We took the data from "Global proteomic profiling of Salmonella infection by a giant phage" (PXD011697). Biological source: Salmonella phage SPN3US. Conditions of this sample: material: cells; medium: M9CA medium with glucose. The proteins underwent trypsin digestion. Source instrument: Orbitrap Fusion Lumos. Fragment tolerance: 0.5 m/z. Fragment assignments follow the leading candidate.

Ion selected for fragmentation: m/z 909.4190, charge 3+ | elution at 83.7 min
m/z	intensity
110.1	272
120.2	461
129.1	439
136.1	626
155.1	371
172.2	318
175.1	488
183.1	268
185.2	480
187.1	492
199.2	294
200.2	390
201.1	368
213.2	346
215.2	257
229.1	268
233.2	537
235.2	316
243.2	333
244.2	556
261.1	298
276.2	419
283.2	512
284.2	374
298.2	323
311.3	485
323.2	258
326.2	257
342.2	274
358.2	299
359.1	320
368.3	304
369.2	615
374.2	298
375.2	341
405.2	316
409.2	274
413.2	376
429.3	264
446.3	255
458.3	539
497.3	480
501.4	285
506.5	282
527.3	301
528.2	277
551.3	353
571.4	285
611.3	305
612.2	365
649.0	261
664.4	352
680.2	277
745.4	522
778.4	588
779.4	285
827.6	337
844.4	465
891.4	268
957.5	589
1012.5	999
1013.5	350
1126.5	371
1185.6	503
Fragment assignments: 110.1: Imm-H, 172.2: a(2), 175.1: y(1), 183.1: b(2)-NH3, 200.2: b(2), 243.2: a(3), 358.2: a(4), 458.3: y(8)++, 501.4: b(9)++, 551.3: y(5), 611.3: b(6)-H2O, 649.0: y(12)++ or b(12)-H2O++, 664.4: y(6), 778.4: y(7), 779.4: y(7) iso1, 827.6: y(15)++, 1012.5: y(9), 1013.5: y(9) iso1, 1126.5: y(10), 1185.6: b(11)
Peptide: QAADQDC[Carbamidomethyl]VLALEDVANPHNLGGMMR at M+1
Certainty: probable
Molecular formula: C111H181N35O39S3
Share of listed intensity explained: 32%
Cleavages seen: 11 of 24
Neutral mass: 2725.235 Da (M+1 peak)
Order not fixed by the main ion series: Q1-A2, A3-L9, E12-A15, G21-M24